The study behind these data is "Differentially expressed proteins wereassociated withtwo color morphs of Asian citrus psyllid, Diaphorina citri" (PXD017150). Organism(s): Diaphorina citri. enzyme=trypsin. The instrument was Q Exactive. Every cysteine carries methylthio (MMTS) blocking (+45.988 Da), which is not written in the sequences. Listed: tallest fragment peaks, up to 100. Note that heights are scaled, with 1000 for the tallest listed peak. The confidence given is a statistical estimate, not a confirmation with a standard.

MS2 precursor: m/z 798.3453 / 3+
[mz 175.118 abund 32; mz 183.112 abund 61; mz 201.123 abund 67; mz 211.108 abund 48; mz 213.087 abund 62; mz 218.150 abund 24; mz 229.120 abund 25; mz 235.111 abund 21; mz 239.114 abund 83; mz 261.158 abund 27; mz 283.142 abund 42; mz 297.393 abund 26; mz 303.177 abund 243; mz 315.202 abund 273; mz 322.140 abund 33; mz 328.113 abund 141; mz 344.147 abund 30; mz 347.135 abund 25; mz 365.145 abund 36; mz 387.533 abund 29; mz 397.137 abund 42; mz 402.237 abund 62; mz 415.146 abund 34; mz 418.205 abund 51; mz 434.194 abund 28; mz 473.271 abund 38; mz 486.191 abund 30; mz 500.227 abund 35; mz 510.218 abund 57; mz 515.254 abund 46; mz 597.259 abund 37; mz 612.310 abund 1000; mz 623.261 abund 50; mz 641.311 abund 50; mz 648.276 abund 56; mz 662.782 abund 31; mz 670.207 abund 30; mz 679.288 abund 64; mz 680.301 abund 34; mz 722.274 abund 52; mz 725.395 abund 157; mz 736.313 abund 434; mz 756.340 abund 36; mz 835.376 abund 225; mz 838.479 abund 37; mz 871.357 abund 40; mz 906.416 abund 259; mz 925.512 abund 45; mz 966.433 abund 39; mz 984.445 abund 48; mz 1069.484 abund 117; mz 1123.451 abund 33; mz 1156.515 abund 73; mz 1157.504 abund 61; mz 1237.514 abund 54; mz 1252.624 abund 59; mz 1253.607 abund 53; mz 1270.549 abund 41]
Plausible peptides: {"HTDDKSEFYNSYAVGGCASPAK": "99%"}
Calculated monoisotopic mass: 2392.0100 Da
Bonds covered: 13 of 21
Protein: LOW QUALITY PROTEIN: apolipophorins-like (LOC103505251, A0A3Q0IJI9)
Location: 2704-2725
Taxon: Diaphorina citri
Order not shown by the fragments: H1-T2, D3-K5, S6-Y9, G16-C17, A21-K22
Marked peaks: 218.15 -> y2; 315.20 -> y3; 402.24 -> y4; 473.27 -> y5; 679.29 -> y7; 736.31 -> y8; 835.38 -> y9; 906.42 -> y10; 1069.48 -> y11; 1156.52 -> y12; 1270.55 -> y13; 239.11 -> b2; 597.26 -> b5; 1123.45 -> b9; 1237.51 -> b10; 662.78 -> b11++; 201.12 -> y2-NH3; 322.14 -> internal-SYA; 347.14 -> internal-YNS-H2O; 365.15 -> internal-YNS